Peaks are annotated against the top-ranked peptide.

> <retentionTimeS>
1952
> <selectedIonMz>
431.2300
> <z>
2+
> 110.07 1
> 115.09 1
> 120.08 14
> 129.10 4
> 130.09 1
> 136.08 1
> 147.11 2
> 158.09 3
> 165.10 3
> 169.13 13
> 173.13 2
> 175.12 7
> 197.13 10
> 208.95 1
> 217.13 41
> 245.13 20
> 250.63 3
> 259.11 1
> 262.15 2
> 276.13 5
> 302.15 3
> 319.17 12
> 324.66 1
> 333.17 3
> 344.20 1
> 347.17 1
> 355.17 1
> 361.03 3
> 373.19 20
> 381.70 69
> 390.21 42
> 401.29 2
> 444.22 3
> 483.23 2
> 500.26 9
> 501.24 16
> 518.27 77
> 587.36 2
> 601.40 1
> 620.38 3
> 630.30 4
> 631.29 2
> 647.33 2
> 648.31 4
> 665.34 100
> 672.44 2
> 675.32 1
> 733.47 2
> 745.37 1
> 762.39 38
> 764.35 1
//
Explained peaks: y6 (665.34), y5 (518.27), y7++ (381.70), y4 (390.21), internal-PF-CO (217.13), y7 (762.39), internal-PF (245.13), y4-NH3 (373.19), y5-NH3 (501.24), Imm-F (120.08), a2 (169.13), y3 (319.17), b2 (197.13), y5-H2O (500.26), y1 (175.12), internal-FQ (276.13), y6-NH3 (648.31), y1-NH3 (158.09), y3-NH3 (302.15), y6++ (333.17), y5-H2O++ (250.63), y2 (262.15), y6-H2O (647.33), y7-NH3 (745.37), y6-NH3++ (324.66), b3 (344.20), internal-FQA (347.17)
Putative peptide: VPFQAGSR (fairly confident)
Modified residues: none | Elemental formula: C38H60N12O11 | Calculated mass: 860.4505 Da | Mass error: -5.8 ppm | Matched intensity: 92% | Backbone bonds with an ion: 7 of 7 | Protein match: Zinc finger CCCH-type antiviral protein 1 (ZC3HAV1, Q7Z2W4)

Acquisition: The sample analysed here came from Homo sapiens. Fragmentation by HCD.